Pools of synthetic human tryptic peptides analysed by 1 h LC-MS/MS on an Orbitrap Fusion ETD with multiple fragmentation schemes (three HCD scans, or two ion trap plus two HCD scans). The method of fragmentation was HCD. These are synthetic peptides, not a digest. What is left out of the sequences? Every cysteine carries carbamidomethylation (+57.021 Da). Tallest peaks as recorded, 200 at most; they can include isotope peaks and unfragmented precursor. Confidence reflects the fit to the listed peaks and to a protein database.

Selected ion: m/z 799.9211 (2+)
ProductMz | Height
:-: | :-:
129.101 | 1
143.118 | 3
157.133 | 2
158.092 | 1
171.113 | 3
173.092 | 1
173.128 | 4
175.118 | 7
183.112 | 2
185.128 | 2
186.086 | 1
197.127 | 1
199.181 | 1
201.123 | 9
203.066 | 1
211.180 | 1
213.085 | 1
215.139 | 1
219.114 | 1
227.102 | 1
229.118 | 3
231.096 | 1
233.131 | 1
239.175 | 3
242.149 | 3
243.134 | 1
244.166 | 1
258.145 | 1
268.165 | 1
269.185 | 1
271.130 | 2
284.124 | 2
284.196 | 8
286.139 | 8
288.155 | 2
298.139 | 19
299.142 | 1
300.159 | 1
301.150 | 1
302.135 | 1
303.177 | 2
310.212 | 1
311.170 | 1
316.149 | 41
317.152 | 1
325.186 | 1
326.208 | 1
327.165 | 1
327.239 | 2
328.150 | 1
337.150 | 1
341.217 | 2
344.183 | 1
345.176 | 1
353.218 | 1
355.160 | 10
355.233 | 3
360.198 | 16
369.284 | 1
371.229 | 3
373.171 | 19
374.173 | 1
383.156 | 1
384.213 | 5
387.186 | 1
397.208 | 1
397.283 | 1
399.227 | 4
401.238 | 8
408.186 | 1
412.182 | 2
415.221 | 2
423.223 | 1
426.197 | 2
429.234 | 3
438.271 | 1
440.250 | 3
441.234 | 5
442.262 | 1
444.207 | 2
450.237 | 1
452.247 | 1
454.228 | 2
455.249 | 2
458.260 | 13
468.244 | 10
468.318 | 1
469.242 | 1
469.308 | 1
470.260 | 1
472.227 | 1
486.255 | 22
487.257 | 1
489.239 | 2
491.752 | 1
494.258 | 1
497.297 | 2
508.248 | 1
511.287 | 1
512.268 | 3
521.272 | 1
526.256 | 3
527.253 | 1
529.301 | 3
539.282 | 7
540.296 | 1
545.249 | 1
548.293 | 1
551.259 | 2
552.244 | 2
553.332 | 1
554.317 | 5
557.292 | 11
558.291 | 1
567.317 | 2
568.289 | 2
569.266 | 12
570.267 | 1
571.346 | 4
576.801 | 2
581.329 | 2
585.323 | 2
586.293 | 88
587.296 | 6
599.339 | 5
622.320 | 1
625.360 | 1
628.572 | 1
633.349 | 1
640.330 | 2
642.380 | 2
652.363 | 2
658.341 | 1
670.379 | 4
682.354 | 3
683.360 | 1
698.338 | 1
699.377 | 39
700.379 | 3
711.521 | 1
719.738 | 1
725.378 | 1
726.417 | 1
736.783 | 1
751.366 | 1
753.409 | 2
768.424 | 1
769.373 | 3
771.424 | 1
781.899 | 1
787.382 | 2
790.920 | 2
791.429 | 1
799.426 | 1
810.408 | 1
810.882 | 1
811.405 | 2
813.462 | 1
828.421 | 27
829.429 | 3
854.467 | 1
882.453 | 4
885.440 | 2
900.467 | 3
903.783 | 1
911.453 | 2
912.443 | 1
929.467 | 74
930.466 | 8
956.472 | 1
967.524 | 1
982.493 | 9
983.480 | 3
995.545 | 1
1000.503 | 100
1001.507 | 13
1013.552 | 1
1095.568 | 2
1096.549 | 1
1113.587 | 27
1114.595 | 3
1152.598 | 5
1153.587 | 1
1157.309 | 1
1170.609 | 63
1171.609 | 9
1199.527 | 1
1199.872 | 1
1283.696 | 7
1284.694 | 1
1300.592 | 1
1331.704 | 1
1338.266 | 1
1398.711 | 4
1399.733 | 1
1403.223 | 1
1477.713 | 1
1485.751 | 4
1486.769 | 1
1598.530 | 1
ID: ISDLGLATEIPEGQR
Confidence in the match: very high, 99%
Modifications: none | Chemical formula: C68H115N19O25 | Theoretical neutral mass: 1597.8312 Da | Mass error: -2.2 ppm | Matched intensity: 84% | Cleavages seen: 14 of 14 | Observed mass: 1597.828 Da
Identified fragments: 143.118 internal-LG-CO, 157.133 internal-LA-CO, 158.092 y1-NH3, 171.113 internal-LG, 173.092 internal-AT, 173.128 a2, 175.118 y1, 183.112 b2-H2O, 185.128 internal-LA, 186.086 internal-GQ, 201.123 b2, 203.066 internal-SD, 213.085 internal-TE-H2O, 215.139 internal-EI-CO, 227.102 internal-PE, 229.118 internal-DL, 231.096 internal-TE, 242.149 internal-GLA, 243.134 internal-EI, 284.124 internal-PEG, 284.196 internal-LGL, 286.139 internal-DLG, 288.155 a3, 298.139 b3-H2O, 299.142 b3-H2O 13C, 302.135 internal-ATE, 303.177 y2, 316.149 b3, 317.152 b3 13C, 344.183 internal-TEI, 355.233 internal-LGLA, 360.198 y3, 373.171 internal-SDLG, 374.173 internal-SDLG 13C, 397.208 internal-IPEG, 401.238 a4, 412.182 internal-PEGQ, 415.221 internal-LATE, 429.234 b4, 441.234 internal-TEIP, 458.260 a5, 468.244 b5-H2O, 486.255 b5, 487.257 b5 13C, 489.239 y4, 491.752 y9-H2O²⁺, 548.293 y10-H2O²⁺, 557.292 y10²⁺, 569.266 y5-NH3, 570.267 y5-NH3 13C, 571.346 a6, 576.801 y11-H2O²⁺, 581.329 b6-H2O, 586.293 y5, 587.296 y5 13C, 599.339 b6, 633.349 y12-H2O²⁺, 642.380 a7, 652.363 b7-H2O, 670.379 b7, 682.354 y6-NH3, 683.360 y6-NH3 13C, 699.377 y6, 700.379 y6 13C, 753.409 b8-H2O, 771.424 b8, 790.920 p-H2O²⁺, 810.408 y7-H2O, 828.421 y7, 829.429 y7 13C, 882.453 b9-H2O, 900.467 b9, 911.453 y8-H2O, 912.443 y8-NH3, 929.467 y8, 930.466 y8 13C, 982.493 y9-H2O, 983.480 y9-NH3, 995.545 b10-H2O, 1000.503 y9, 1001.507 y9 13C, 1013.552 b10, 1095.568 y10-H2O, 1113.587 y10, 1114.595 y10 13C, 1152.598 y11-H2O, 1153.587 y11-NH3, 1170.609 y11, 1171.609 y11 13C, 1283.696 y12, 1284.694 y12 13C, 1398.711 y13, 1485.751 y14